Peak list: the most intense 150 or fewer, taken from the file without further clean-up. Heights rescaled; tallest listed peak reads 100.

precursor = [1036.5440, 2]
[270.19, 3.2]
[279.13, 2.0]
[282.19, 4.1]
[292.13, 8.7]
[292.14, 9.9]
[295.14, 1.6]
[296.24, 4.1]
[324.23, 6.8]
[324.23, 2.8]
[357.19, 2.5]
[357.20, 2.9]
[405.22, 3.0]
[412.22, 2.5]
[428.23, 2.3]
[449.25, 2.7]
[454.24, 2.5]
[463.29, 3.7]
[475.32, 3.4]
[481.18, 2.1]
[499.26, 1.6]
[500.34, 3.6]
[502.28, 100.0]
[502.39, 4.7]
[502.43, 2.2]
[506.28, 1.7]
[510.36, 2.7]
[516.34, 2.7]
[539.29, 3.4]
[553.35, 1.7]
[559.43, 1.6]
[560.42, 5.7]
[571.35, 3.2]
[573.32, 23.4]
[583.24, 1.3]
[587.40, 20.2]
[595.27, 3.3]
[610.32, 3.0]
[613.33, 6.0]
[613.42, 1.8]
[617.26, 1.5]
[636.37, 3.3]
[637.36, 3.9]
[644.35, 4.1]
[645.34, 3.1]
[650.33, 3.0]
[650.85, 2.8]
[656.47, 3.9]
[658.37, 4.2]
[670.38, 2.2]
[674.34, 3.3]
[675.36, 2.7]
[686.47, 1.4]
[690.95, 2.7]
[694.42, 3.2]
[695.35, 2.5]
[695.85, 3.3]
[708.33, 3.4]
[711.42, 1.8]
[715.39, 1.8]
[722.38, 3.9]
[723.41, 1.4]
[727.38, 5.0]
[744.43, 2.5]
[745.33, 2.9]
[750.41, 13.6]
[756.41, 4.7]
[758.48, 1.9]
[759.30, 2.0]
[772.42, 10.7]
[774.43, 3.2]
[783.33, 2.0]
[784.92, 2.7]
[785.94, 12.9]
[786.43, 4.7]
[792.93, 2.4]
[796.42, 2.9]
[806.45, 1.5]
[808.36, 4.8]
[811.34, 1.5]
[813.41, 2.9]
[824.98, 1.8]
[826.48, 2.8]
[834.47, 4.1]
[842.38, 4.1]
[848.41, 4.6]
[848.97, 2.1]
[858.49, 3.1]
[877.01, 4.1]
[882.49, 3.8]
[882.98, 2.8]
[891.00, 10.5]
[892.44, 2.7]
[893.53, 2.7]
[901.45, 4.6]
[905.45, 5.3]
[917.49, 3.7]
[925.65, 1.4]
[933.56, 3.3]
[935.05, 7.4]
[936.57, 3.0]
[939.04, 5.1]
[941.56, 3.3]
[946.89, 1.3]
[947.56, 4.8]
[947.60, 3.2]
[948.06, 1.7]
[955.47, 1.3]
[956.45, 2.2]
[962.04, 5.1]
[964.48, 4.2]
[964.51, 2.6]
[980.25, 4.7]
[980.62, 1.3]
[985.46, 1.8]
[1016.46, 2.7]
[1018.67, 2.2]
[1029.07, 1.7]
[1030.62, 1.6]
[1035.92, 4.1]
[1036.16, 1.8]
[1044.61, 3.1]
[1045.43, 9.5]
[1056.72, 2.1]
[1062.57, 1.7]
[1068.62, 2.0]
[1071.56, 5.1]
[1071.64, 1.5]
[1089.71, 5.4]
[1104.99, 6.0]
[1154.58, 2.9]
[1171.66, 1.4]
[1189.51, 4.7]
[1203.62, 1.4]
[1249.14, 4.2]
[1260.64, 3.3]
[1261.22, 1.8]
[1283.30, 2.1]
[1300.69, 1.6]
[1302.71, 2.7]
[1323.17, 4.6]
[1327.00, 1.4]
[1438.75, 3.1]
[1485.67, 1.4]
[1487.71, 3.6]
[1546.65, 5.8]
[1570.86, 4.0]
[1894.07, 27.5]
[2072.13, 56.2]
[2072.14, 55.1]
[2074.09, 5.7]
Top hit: FVVKIPEGMAVEQAAPLLC(cam), firm
Modifications: carbamidomethylation on C19 | Error: -5.4 ppm | Intensity explained: 42% | Bond coverage: 10 of 18 | Neutral mass: 2071.073 Da | Peptide ends: one end was not made by the enzyme | Order not shown by the fragments: F1-I5, P6-M9, A10-V11
Labelled peaks: y4 at 502.28 | precursor at 2072.13 | b18 at 1894.07 | y5 at 573.32 | b5 at 587.40 | b14(2+) at 750.41 | b15(2+) at 785.94 | y7 at 772.42 | b17(2+) at 891.00 | y2 at 292.13 | b18-17(2+) at 939.04 | y10 at 1071.56 | y8 at 901.45 | y6 at 644.35 | b16(2+) at 834.47 | b15 at 1570.86 | b17-17(2+) at 882.49 | y3 at 405.22 | int. PLL at 324.23 | b12(2+) at 650.85 | b12 at 1300.69 | b11 at 1171.66

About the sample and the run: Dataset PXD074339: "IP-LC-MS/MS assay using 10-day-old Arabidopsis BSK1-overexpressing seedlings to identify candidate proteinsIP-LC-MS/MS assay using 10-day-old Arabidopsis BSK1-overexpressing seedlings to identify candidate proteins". The sample analysed here came from Arabidopsis thaliana. Sample conditions: material: seedlings; time: 10 days; extract: anti-GFP immunoprecipitation. For digestion, trypsin was used. Mass spectrometer: timsTOF Pro. Fragmentation method: CID.